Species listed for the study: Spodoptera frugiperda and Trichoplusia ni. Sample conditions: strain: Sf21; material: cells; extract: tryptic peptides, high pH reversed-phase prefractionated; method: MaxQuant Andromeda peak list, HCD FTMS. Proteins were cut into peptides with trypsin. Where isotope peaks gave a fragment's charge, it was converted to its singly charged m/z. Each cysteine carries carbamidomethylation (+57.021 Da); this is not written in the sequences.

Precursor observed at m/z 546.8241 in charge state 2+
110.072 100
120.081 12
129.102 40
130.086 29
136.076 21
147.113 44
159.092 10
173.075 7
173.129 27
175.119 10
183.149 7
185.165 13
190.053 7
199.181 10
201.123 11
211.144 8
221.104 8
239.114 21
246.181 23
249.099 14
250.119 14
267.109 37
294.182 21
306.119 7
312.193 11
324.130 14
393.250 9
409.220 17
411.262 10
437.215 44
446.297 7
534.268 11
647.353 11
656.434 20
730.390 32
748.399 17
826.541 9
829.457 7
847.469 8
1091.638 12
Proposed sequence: HEGIPLTVVK
Estimated confidence: 99%
Calculated monoisotopic mass: 1091.6339 Da
Error: -0.2 ppm
Explained intensity: 82%
Bonds covered: 8 of 9
Precursor neutral mass: 1091.634 Da
Order not shown by the fragments: H1-E2
Annotated peaks: 110.072 -> Imm-H, 129.102 -> y1-H2O, 130.086 -> y1-NH3, 147.113 -> y1, 173.129 -> int. TV-CO, 183.149 -> int. IP-CO, 201.123 -> int. TV, 211.144 -> int. IP, 239.114 -> a2, 246.181 -> y2, 249.099 -> b2-H2O, 267.109 -> b2, 294.182 -> int. PLT-H2O, 306.119 -> b3-H2O, 312.193 -> int. PLT, 324.130 -> b3, 409.220 -> a4, 411.262 -> int. PLTV, 437.215 -> b4, 446.297 -> y4, 534.268 -> b5, 647.353 -> b6, 656.434 -> y6, 730.390 -> b7-H2O, 748.399 -> b7, 826.541 -> y8, 829.457 -> b8-H2O, 847.469 -> b8